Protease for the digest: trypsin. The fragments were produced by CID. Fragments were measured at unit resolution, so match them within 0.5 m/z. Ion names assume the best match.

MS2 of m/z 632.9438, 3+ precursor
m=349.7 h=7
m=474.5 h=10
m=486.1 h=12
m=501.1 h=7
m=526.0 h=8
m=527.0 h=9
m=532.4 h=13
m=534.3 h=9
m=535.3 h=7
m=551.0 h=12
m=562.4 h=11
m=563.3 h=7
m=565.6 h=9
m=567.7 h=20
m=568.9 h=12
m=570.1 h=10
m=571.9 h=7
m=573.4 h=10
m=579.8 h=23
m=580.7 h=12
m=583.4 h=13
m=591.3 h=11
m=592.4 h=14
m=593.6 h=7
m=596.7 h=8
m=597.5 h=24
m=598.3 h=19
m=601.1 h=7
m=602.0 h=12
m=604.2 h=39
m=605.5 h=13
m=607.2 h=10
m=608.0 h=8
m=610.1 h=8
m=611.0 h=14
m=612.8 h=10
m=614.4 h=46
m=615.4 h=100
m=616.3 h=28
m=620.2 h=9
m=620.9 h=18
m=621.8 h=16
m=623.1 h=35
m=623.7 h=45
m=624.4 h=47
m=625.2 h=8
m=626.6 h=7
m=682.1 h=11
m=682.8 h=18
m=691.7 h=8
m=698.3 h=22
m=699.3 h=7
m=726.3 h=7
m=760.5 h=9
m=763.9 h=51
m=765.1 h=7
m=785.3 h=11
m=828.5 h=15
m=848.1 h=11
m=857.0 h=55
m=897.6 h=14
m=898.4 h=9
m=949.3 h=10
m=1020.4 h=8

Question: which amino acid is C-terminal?
The residue is arginine (R).

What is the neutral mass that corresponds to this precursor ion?
1895.810 Da, obtained as 3 × (m/z − 1.00728).

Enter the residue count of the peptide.
The peptide has 17 residues.

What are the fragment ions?
- y6^2, 349.7
- b5, 534.3
- y10^2, 567.7
- y15^3, 571.9
- y16^3, 604.2
- y6, 698.3
- y6 M+1, 699.3
- y13^2, 763.9
- y7, 785.3
- y14^2, 828.5
- y15^2, 857.0
- b9, 949.3

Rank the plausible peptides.
SPGEYTQGEYSPSHAMR, 0.99

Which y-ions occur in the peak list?
y6, y7, y10, y13, y14, y15 and y16.